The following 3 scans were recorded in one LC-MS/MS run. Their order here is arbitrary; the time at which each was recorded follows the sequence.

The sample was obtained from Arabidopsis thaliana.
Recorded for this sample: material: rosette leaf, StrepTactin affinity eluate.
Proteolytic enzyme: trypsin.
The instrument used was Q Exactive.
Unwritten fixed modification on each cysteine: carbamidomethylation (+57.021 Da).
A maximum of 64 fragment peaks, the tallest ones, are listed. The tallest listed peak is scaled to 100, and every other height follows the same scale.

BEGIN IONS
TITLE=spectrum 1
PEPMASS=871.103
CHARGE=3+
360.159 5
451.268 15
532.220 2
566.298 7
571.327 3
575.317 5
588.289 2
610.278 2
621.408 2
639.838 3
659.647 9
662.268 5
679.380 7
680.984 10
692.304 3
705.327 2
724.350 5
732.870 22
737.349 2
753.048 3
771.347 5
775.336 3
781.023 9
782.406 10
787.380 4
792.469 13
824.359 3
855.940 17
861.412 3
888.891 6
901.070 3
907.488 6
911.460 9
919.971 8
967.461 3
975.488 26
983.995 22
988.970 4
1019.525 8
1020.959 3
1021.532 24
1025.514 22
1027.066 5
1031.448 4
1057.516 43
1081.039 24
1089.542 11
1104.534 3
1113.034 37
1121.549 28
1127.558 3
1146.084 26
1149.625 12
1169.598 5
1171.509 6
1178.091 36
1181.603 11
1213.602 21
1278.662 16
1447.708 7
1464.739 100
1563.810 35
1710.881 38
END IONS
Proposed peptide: NAALQM[Oxidation]QQFVGEEKNDLLDYLR
Reliability: near certain, 99%
Could also be: none
Fragment ions: 451.268: y3+; 532.220: int(QM[Oxidation]QQ); 566.298: y4+; 575.317: y9++; 639.838: y10++; 679.380: y5+; 724.350: y12-NH3++; 732.870: y12++; 782.406: y13++; 787.380: b14-NH3++; 792.469: y6+; 855.940: y14++; 907.488: y7+; 911.460: y15-NH3++; 919.971: y15++; 975.488: y16-NH3++; 983.995: y16++; 1021.532: y8+; 1025.514: y17-CH4SO++; 1031.448: b9-NH3+; 1057.516: y17++; 1089.542: y18-CH4SO++; 1113.034: y18-NH3++; 1121.549: y18++; 1146.084: y19-CH4SO++; 1149.625: y9+; 1178.091: y19++; 1181.603: y20-CH4SO++; 1213.602: y20++; 1278.662: y10+; 1447.708: y12-NH3+; 1464.739: y12+; 1563.810: y13+; 1710.881: y14+
RT (min): 37.9

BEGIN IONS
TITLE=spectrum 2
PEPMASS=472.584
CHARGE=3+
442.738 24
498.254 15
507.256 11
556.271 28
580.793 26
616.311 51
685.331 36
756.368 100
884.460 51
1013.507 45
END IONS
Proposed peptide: ALAFEKAEYAFR
Reliability: near certain, 99%
Could also be: none
Fragment ions: 442.738: y7++; 498.254: y8-H2O++; 507.256: y8++; 580.793: y9++; 616.311: y10++; 685.331: y5+; 756.368: y6+; 884.460: y7+; 1013.507: y8+
RT (min): 29.2

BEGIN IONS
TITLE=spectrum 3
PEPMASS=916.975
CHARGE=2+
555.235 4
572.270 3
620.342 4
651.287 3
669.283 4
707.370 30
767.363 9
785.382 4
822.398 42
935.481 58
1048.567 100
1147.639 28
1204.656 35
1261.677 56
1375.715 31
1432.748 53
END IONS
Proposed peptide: LDATGNGGVIIDSGTSVTR
Reliability: near certain, 99%
Could also be: none
Fragment ions: 572.270: b6+; 620.342: y6+; 669.283: b8-NH3+; 707.370: y7+; 767.363: b9-H2O+; 785.382: b9+; 822.398: y8+; 935.481: y9+; 1048.567: y10+; 1147.639: y11+; 1204.656: y12+; 1261.677: y13+; 1375.715: y14+; 1432.748: y15+
RT (min): 27.2